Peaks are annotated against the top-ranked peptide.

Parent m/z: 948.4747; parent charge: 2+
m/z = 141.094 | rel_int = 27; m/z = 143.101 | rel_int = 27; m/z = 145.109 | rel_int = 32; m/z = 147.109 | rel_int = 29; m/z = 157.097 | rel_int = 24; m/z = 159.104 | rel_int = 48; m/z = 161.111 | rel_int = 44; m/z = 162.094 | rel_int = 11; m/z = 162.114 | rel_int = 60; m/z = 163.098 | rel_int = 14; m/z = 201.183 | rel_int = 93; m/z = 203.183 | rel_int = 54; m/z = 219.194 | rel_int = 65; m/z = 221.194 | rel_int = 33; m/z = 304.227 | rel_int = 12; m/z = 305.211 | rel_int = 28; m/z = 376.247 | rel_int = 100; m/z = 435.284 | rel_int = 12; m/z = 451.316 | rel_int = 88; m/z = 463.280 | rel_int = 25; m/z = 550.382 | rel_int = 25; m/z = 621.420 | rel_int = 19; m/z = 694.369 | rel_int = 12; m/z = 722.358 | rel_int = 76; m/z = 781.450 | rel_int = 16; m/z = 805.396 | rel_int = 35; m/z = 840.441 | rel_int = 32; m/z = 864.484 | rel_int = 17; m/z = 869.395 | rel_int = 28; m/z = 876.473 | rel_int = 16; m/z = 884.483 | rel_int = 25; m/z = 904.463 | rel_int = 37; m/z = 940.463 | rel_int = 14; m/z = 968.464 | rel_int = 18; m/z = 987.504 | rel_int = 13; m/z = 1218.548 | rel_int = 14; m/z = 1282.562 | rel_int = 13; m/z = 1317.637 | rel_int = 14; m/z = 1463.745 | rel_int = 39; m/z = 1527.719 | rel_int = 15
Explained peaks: 451.316: y1 +K[iTRAQ8plex], 550.382: y2 +V, 621.420: y3 +A, 781.450: y4 +C[Carbamidomethyl], 376.247: b1 +[iTRAQ8plex]-A, 463.280: b2 +S, 722.358: b5 +SGD, 869.395: b6 +M[Oxidation], 968.464: b7 +V, 864.484: y5-CH4SO, 805.396: b6-CH4SO, 904.463: b7-CH4SO, 1282.562: b10-CH4SO, 435.284: a2, 940.463: a7, 305.211: tag ion
First choice: [iTRAQ8plex]-ASSGDM[Oxidation]VM[Oxidation]C[Carbamidomethyl]AVK[iTRAQ8plex] - almost certain, 99%
Precursor mass error: -3.4 ppm
Explained intensity: 42%
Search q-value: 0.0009
Source protein: 60S ribosomal protein L23 (rpl14, B7GDH3)
Residues whose order the peaks leave open: S3-D5

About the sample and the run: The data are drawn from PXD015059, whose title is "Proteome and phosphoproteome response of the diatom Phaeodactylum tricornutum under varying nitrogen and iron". Sample source (organism): Phaeodactylum tricornutum. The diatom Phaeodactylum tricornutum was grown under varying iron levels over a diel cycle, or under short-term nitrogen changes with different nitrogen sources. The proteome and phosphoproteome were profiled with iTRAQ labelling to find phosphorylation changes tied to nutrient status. The sample: material: cells. Protease: trypsin. Acquired on LTQ Orbitrap Velos.